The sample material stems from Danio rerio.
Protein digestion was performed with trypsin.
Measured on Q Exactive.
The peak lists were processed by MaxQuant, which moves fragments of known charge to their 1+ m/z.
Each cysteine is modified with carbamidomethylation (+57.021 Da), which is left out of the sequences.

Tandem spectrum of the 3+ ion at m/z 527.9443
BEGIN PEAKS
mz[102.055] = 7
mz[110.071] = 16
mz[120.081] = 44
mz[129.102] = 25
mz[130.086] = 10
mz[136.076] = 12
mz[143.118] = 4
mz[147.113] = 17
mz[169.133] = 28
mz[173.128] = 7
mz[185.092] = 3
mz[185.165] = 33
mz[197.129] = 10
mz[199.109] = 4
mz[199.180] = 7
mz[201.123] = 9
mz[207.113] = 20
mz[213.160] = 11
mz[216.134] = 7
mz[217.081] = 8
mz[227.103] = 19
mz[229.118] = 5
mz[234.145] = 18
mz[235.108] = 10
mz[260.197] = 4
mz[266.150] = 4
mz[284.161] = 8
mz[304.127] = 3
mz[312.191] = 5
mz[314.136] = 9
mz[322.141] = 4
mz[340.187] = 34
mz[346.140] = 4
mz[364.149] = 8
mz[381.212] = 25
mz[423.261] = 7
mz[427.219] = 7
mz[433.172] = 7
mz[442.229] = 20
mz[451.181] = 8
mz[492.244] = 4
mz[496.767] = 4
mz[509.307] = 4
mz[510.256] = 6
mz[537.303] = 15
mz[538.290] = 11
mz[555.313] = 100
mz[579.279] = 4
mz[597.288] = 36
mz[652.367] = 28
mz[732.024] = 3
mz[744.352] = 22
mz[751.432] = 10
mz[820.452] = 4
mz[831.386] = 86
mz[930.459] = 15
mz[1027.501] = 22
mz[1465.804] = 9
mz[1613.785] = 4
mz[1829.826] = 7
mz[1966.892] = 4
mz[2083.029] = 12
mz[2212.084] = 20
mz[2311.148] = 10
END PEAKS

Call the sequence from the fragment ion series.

The precursor ion (m/z 527.9443, charge 3+) has a neutral mass of 1580.811 Da.

y series, C-terminal residue first, counted from water plus a proton (19.018):
y1 147.113: +128.095 = K
y2 234.145: +87.032 = S
y3 381.212: +147.067 = F
y4 510.256: +129.044 = E
y5 597.288: +87.032 = S
y6 744.352: +147.064 = F
y7 831.386: +87.034 = S
y8 930.459: +99.073 = V
y9 1027.501: +97.042 = P
The gap from the last y ion to the whole peptide (MH+) is 554.32, which corresponds to a gap that this step does not resolve

The b series is read from the N-terminus and starts from a proton (1.007):
b2 216.134: +215.127 = a gap that could be K + S
b4 442.229: +226.095 = a gap that could be E + P
b5 555.313: +113.084 = L/I
b6 652.367: +97.054 = P
b7 751.432: +99.065 = V

These steps get as far as [215.127 Da][226.095 Da]LPVSFSEFSK, leaving the gaps open. Mass does not tell L from I, so L stands for either.

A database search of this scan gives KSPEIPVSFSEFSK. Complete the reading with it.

215.127: KS, 215.127 by calculation
226.095: PE, 226.095 by calculation
Peptide mass: 1580.809 Da (calculated).

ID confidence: near certain
Ion assignments: 102.055 [imm E] | 120.081 [imm F] | 129.102 [y1-H2O] | 130.086 [y1-NH3] | 147.113 [y1] | 169.133 [PV-CO internal] | 185.092 [SP internal] | 197.129 [PV internal] | 199.109 [b2-NH3] | 207.113 [SF-CO internal] | 216.134 [b2] | 217.081 [SE internal] | 227.103 [PE internal] | 234.145 [y2] | 235.108 [SF internal] | 266.150 [PVS-H2O internal] | 284.161 [PVS internal] | 304.127 [SFS-H2O internal] | 314.136 [SPE internal] | 322.141 [SFS internal] | 340.187 [PEI internal] | 346.140 [FSE-H2O internal] | 364.149 [FSE internal] | 381.212 [y3] | 427.219 [SPEI internal] | 442.229 [b4] | 451.181 [SFSE internal] | 492.244 [y4-H2O] | 510.256 [y4] | 537.303 [b5-H2O] | 538.290 [b5-NH3] | 555.313 [b5] | 579.279 [y5-H2O] | 597.288 [y5] | 652.367 [b6] | 744.352 [y6] | 751.432 [b7] | 820.452 [b8-H2O] | 831.386 [y7] | 930.459 [y8] | 1027.501 [y9]